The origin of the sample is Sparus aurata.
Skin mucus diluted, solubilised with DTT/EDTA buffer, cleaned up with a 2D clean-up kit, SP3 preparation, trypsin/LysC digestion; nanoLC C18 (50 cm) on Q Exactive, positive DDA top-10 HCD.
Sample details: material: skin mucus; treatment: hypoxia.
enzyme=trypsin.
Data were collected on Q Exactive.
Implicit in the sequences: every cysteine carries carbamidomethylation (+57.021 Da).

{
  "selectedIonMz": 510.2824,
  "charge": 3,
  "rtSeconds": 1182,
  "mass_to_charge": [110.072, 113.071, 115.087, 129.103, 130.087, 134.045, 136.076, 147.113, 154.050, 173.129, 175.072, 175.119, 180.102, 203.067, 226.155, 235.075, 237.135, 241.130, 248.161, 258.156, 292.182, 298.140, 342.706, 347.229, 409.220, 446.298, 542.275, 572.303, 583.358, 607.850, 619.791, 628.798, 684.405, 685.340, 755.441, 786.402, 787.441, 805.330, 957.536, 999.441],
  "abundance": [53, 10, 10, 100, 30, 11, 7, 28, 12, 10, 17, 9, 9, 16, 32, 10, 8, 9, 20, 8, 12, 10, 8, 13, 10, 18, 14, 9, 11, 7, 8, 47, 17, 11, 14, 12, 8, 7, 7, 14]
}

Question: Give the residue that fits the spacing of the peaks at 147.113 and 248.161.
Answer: The gap amounts to 101.048; the matching residue is threonine (T) at residue mass 101.048.

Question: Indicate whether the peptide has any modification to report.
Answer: None to report.

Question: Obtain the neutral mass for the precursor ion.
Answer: First m/z − 1.00728, then × 3: 1527.825 Da.

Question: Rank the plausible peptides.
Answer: DSIKQTTATHVVTK (secure)

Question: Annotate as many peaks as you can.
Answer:
immonium H 110.072
y1-H2O 129.103
y1-NH3 130.087
y1 147.113
a2 175.072
b2 203.067
internal HV 237.135
y2 248.161
y5++ 292.182
b3-H2O 298.140
y6++ 342.706
y3 347.229
internal ATHV 409.220
y4 446.298
b10++ 542.275
b5 572.303
y5 583.358
y6 684.405
y7 755.441
y9 957.536

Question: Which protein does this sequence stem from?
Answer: B30.2/SPRY domain-containing protein (LOC115578220, A0A671WVN1), residues 103 to 116.

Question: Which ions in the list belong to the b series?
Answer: b2, b5 and b10.

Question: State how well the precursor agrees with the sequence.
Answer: The computed m/z is 510.2825; the error is therefore -0.2 ppm.

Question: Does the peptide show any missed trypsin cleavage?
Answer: Count: 1. Location: after K4.